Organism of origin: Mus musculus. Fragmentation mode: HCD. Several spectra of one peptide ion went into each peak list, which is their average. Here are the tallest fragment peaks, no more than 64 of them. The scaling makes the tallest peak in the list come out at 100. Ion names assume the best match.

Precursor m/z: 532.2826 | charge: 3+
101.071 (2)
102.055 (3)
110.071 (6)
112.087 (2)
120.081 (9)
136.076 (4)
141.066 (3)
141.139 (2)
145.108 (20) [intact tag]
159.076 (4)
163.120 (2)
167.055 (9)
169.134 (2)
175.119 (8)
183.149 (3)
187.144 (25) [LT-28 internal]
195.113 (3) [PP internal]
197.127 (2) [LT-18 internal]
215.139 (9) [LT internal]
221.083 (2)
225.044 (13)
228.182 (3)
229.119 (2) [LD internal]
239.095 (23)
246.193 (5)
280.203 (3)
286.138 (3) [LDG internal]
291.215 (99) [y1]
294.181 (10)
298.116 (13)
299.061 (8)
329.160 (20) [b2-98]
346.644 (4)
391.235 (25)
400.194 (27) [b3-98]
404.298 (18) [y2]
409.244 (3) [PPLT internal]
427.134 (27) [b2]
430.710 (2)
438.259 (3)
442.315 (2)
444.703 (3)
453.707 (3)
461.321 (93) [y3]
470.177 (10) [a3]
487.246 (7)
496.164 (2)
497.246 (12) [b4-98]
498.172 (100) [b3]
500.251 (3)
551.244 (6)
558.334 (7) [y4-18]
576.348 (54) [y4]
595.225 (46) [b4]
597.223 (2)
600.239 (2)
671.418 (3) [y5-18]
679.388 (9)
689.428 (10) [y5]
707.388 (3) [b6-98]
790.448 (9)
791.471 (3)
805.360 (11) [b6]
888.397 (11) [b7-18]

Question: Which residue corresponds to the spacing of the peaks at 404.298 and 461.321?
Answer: Delta = 57.023; match: glycine (G) (residue mass 57.021).

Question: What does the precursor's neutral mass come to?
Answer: 1593.826 Da, i.e. (m/z − 1.00728) × 3.

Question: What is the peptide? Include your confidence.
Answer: {"[+144.1021]-S[+79.9663]DAPPLTLDGIK[+144.1021]": 0.99}